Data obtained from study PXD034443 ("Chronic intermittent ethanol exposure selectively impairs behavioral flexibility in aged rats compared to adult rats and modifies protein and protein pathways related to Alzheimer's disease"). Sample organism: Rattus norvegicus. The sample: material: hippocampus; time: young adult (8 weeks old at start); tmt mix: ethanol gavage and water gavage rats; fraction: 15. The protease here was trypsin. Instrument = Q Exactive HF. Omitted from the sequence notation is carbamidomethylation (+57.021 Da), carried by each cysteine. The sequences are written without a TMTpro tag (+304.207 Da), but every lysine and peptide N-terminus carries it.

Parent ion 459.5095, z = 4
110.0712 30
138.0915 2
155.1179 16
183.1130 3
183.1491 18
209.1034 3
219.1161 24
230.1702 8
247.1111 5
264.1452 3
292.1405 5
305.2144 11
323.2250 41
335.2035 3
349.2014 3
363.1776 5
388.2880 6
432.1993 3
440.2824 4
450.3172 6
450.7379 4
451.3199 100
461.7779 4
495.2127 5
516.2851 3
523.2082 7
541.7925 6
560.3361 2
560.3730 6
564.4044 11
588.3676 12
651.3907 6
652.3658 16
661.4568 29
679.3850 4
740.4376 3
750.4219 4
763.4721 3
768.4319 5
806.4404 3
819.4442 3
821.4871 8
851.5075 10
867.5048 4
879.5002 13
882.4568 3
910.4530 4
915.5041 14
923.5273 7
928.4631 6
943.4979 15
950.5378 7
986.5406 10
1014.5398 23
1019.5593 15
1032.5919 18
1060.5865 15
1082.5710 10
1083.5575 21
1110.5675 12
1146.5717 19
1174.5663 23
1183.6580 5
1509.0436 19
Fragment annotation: 110.0712 -> immonium H, 292.1405 -> int(PGH), 305.2144 -> tag ion, 363.1776 -> int(PGHA), 451.3199 -> y1, 523.2082 -> int(PGHAC), 564.4044 -> y2, 588.3676 -> b3-64, 652.3658 -> b3, 661.4568 -> y3, 806.4404 -> b5, 821.4871 -> y4, 879.5002 -> b6-64, 915.5041 -> a6, 943.4979 -> b6, 950.5378 -> b7-64, 986.5406 -> a7, 1014.5398 -> b7, 1110.5675 -> b8-64, 1146.5717 -> a8, 1174.5663 -> b8, 1183.6580 -> y8
Plausible peptides:
* M(ox)VTPGHACPIK | almost certain
PTMs: oxidation on M1
Chemical formula: C68[13C]14H137N17[15N]4O21S2
Precursor error: -0.1 ppm
Matched intensity: 53%
Backbone bonds with an ion: 7 of 10
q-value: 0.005